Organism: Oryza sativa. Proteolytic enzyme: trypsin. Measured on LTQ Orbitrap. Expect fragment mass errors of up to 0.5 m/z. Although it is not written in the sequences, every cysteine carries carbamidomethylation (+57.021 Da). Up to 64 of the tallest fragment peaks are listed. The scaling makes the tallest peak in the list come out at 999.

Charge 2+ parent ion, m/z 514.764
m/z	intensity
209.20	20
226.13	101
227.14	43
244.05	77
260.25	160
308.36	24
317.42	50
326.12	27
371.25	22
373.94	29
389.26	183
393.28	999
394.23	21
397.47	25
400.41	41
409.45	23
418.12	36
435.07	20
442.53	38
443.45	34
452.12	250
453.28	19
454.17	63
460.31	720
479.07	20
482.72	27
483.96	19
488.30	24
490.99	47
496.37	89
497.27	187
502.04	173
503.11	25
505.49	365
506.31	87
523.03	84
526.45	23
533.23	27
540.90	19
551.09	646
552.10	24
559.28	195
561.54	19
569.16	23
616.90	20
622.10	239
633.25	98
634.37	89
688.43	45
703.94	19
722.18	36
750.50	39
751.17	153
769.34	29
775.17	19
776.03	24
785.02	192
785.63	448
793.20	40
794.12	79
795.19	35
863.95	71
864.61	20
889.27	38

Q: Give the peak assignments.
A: {"226.13": "b2-H2O", "244.05": "b2", "260.25": "y2", "371.25": "y3-H2O", "389.26": "y3", "393.28": "y7++", "452.12": "b4-H2O", "460.31": "y4", "505.49": "precursor-H2O++", "559.28": "y5", "569.16": "b5", "688.43": "y6", "751.17": "b7-H2O", "769.34": "b7", "785.63": "y7"}

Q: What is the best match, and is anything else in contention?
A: ENPEVAELK (secure, 99%)

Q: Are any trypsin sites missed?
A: No missed cleavages.

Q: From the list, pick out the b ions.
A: b2, b5 and b7.

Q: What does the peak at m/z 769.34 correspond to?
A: At m/z 769.34: b7, corresponding to the first 7 residues (ENPEVAE), charge 1+.

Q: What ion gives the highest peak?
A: What appears at m/z 393.28 is y7++, namely the last 7 residues (PEVAELK), charge 2+.